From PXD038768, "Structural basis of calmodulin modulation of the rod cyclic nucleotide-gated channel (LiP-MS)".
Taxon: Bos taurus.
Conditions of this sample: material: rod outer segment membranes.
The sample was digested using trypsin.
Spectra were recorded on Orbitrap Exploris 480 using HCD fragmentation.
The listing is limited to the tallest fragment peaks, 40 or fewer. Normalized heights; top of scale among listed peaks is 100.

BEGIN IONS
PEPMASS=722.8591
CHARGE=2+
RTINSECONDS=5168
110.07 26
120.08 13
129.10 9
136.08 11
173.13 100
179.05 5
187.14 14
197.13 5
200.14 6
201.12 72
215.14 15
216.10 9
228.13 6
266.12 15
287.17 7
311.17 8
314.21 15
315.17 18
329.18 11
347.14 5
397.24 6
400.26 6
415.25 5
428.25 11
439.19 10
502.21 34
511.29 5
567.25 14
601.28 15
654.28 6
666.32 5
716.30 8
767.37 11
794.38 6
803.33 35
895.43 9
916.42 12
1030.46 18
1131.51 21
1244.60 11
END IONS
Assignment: SILTNISDVHQSM (0.99)
Mods: none
Calculated monoisotopic mass: 1443.7028 Da
Mass error: +0.6 ppm
Bonds covered: 8 of 12
Neutral mass: 1443.704 Da
Order not shown by the fragments: S1-I2, H10-M13
Explained peaks: 502.21 -> y4 | 601.28 -> y5 | 716.30 -> y6 | 803.33 -> y7 | 916.42 -> y8 | 1030.46 -> y9 | 1131.51 -> y10 | 1244.60 -> y11 | 201.12 -> b2 | 314.21 -> b3 | 415.25 -> b4 | 347.14 -> y3-H2O | 397.24 -> b4-H2O | 511.29 -> b5-H2O | 173.13 -> a2 | 187.14 -> LT-CO internal | 197.13 -> LT-H2O internal | 200.14 -> NI-CO internal | 215.14 -> LT internal | 216.10 -> TN internal | 228.13 -> NI internal | 266.12 -> HQ internal | 311.17 -> LTN-H2O internal | 315.17 -> NIS internal | 329.18 -> LTN internal | 439.19 -> SDVH internal | 110.07 -> immonium H